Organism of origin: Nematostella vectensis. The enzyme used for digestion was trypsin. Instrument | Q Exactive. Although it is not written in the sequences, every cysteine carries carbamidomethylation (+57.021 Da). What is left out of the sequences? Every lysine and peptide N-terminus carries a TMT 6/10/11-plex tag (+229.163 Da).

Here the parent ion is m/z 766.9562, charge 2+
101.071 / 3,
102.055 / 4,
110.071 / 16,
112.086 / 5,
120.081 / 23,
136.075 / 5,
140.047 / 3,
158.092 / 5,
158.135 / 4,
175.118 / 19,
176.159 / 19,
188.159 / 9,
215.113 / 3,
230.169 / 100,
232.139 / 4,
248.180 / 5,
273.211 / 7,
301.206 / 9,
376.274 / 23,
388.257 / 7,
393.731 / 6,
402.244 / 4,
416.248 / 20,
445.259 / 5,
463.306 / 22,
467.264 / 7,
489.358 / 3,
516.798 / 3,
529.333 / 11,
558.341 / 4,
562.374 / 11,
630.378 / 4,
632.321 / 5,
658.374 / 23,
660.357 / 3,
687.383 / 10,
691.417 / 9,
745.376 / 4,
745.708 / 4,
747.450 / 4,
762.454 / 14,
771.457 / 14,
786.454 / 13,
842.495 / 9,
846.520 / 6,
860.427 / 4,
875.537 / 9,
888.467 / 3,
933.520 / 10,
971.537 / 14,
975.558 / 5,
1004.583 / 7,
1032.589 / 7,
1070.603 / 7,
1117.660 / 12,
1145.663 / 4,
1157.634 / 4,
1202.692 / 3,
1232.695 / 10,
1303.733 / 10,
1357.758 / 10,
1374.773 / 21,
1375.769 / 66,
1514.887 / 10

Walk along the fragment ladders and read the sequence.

Converting the precursor at m/z 766.9562 (2+) to neutral mass gives 1531.898 Da.

Take water plus a proton (19.018) as the start and read the y series from the C-terminus:
y1 376.274: +357.256 = K(+229.16)
y2 463.306: +87.032 = S
y3 562.374: +99.068 = V
y4 691.417: +129.043 = E
y5 762.454: +71.037 = A
y6 875.537: +113.083 = L/I
y7 1004.583: +129.046 = E
y8 1117.660: +113.077 = L/I
Delta (MH+ - last y): 415.25 = W with the terminal +229.16

b series from the N-terminal end, starting value H+ (1.007):
b1 416.248: +415.241 = W with the terminal +229.16
b2 529.333: +113.085 = L/I
b3 658.374: +129.041 = E
b4 771.457: +113.083 = L/I
b5 842.495: +71.038 = A
b6 971.537: +129.042 = E
b7 1070.603: +99.066 = V
b8 1157.634: +87.031 = S
From the last b ion to the whole peptide (MH+, less water): 357.26 = K(+229.16)

Peptide match WLELAEVSK; calc. mass 1531.902 Da. Note that the steps do not separate L from I.

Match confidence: 99%
Marked peaks: imm E (102.055) | tag ion (230.169) | y1 (376.274) | a1 (388.257) | b1 (416.248) | y2 (463.306) | b2 (529.333) | y3 (562.374) | a3 (630.378) | b3 (658.374) | y4 (691.417) | y5 (762.454) | b4 (771.457) | b5 (842.495) | y6 (875.537) | b6 (971.537) | y7 (1004.583) | b7 (1070.603) | y8 (1117.660) | b8 (1157.634)